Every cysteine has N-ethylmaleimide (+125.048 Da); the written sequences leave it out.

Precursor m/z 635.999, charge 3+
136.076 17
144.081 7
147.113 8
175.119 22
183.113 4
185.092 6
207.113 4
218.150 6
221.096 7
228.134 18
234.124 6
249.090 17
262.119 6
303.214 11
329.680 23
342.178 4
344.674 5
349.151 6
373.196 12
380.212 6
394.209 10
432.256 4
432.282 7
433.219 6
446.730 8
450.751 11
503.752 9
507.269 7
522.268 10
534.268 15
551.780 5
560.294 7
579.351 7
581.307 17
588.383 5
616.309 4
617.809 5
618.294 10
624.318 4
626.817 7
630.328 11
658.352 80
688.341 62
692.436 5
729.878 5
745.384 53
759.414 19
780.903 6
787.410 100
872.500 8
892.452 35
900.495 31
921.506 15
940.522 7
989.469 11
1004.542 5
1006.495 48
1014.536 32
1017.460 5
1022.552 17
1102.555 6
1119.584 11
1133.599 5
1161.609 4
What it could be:
1. RFETPGVLNFSPEEKR	0.99
Theoretical neutral mass: 1904.9745 Da
Backbone bonds with an ion: 11 of 15
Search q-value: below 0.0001
Protein: 2-oxoglutarate dehydrogenase, mitochondrial (Ogdh1, A8JNU6)
Taxon: Drosophila melanogaster
Measured neutral mass: 1904.975 Da
Peak labels: {"b2-17^2+": 144.08, "y1": 175.12, "int(SP)": 185.09, "int(LN)": 228.13, "int(NF-28)": 234.12, "int(NF)": 262.12, "y2": 303.21, "y5^2+": 329.68, "b6^2+": 344.67, "int(NFS)": 349.15, "y6^2+": 373.20, "b7^2+": 394.21, "y3": 432.26, "b3": 433.22, "y7^2+": 446.73, "b8^2+": 450.75, "y8^2+": 503.75, "b4": 534.27, "y9-17^2+": 551.78, "y9^2+": 560.29, "b10^2+": 581.31, "b11-17^2+": 616.31, "p-17^3+": 630.33, "y5": 658.35, "b6": 688.34, "y6": 745.38, "a7": 759.41, "b7": 787.41, "a8": 872.50, "y7": 892.45, "b8": 900.50, "y8-17": 989.47, "y8": 1006.50, "b9": 1014.54, "y9-17": 1102.56, "y9": 1119.58, "b10": 1161.61}

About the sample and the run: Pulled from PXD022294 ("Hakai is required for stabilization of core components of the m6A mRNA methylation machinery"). The sample was sourced from Drosophila melanogaster. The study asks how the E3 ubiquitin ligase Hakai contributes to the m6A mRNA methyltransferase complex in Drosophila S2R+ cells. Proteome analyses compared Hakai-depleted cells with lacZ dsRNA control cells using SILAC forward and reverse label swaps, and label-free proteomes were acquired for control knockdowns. Conditions of this sample: strain: S2R+; material: cells; genotype: control knockdown (lacZ dsRNA). The proteins were cleaved with trypsin. Acquisition details: instrument Q Exactive Plus, fragmentation HCD.